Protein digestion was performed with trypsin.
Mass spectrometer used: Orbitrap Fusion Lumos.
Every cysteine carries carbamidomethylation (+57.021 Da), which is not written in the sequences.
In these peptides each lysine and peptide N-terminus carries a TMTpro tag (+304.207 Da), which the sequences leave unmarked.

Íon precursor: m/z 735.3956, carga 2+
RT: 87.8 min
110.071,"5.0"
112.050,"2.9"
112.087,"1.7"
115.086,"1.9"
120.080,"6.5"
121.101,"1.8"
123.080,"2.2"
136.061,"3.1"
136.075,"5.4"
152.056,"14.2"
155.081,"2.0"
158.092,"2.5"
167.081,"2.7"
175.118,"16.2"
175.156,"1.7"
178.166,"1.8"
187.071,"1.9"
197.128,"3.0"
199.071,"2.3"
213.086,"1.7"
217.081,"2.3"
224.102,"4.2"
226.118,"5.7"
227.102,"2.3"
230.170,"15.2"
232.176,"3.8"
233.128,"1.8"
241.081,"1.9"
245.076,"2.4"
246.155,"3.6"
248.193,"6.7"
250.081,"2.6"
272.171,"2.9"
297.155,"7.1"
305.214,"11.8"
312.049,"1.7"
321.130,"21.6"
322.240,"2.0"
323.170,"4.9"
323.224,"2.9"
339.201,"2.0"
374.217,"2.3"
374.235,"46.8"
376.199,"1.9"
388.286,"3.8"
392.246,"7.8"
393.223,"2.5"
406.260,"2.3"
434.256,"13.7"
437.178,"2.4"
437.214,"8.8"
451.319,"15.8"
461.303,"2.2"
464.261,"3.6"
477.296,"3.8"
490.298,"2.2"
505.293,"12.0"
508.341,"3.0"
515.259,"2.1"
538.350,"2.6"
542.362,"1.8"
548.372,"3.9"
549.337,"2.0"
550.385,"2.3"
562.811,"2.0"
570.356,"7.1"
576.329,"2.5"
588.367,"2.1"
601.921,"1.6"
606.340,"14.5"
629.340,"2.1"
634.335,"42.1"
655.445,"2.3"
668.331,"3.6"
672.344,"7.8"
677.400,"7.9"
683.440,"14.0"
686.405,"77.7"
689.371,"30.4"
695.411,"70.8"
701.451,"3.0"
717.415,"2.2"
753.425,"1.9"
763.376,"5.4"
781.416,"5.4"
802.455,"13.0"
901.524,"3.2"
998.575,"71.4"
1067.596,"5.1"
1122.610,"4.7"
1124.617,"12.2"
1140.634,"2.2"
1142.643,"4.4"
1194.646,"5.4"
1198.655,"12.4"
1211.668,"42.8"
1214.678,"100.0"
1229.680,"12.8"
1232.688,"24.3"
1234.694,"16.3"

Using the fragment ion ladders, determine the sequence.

A neutral mass of 1468.777 Da follows from the precursor at m/z 735.3956 with charge 2+.

The y series goes from the C-terminus, and its starting value is water plus a proton (19.018):
y1 175.118: +156.100 = R
y2 246.155: +71.037 = A
y3 393.223: +147.068 = F
y4 464.261: +71.038 = A
y6 689.371: +225.110 = a gap (could be P + Q, in either order)
y7 802.455: +113.084 = L/I
y8 901.524: +99.069 = V
y9 998.575: +97.051 = P
MH+ minus the last y ion: 471.21 = S(+79.97) with the terminal +304.21

b fragments, read from the N-terminus, starting with one proton (1.007):
b(n) 668.331: +667.324 = an unread stretch
b(n) 781.416: +113.085 = L/I

Reading, N- to C-terminus: S[Phospho]PVL(225.110 Da)AFAR (unresolved stretches are given as masses). Mass does not tell L from I, so L stands for either.

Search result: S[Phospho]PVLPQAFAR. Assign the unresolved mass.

Gap 225.110 -> PQ (225.111)
The whole peptide comes to 1468.776 Da, against 1468.777 measured.

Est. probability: 0.99
Explained peaks: {"imm R-NH3": 112.09, "imm F": 120.08, "y1-NH3": 158.09, "y1": 175.12, "y2": 246.16, "internal-PQA": 297.16, "tag ion": 305.21, "internal-LPQ": 339.20, "y3-NH3": 376.20, "y3": 393.22, "y4": 464.26, "internal-PQAFA": 515.26, "b3-H3PO4": 570.36, "b3": 668.33, "y6-NH3": 672.34, "b4-H3PO4": 683.44, "p-H3PO4++": 686.41, "y6": 689.37, "a4": 753.43, "b4": 781.42, "y7": 802.46, "y8": 901.52, "y9": 998.58}